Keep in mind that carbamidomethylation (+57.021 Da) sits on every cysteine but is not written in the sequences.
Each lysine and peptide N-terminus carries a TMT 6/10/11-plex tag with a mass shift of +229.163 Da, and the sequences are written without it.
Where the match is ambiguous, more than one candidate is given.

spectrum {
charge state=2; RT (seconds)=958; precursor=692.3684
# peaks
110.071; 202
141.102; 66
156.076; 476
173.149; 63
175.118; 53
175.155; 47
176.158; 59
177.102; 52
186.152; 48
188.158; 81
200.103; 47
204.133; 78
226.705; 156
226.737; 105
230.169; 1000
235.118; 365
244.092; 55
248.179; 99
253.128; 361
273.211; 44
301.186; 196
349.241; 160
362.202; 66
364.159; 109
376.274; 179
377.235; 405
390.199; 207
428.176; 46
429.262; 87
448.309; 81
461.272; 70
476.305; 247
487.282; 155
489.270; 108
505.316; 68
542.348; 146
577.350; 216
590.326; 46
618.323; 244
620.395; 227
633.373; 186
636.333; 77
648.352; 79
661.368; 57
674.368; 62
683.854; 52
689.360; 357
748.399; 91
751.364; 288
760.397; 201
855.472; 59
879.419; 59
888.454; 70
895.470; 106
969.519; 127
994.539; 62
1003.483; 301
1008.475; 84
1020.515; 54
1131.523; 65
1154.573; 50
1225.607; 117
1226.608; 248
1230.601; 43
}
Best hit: CVFDQEK
Chance of being right: 99%
Mods: only the fixed ones
Chemical formula: C55[13C]8H100N12[15N]2O18S
Mass error: -3.4 ppm
Explained intensity: 31%
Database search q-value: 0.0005
Neutral mass: 1382.722 Da
Order not fixed by the main ion series: none
Fragment ions: tag ion (230.169), a(1) (362.202), y(1) (376.274), b(1) (390.199), a(2) (461.272), b(2) (489.270), y(2) (505.316), b(3)-H2O (618.323), y(3) (633.373), b(3) (636.333), precursor-NH3++ (683.854), y(4) (748.399), b(4) (751.364), b(5) (879.419), y(5) (895.470), y(6) (994.539), b(6) (1008.475)

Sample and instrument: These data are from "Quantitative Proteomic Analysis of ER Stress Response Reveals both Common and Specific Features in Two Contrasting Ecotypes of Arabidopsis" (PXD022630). The sample material stems from Arabidopsis thaliana. The study compares the proteome response to endoplasmic reticulum stress, induced by tunicamycin, in seedlings of two Arabidopsis ecotypes (Col and Ler) differing in stress sensitivity, with a bzip28 bzip60 double mutant in the Col background as a further control. Untreated and treated seedlings were analysed in three biological replicates using TMT isobaric labelling, so each run holds a mix of conditions. Experimental condition: material: whole seedlings. Protease used: trypsin. Instrument: Q Exactive (fragmentation by HCD).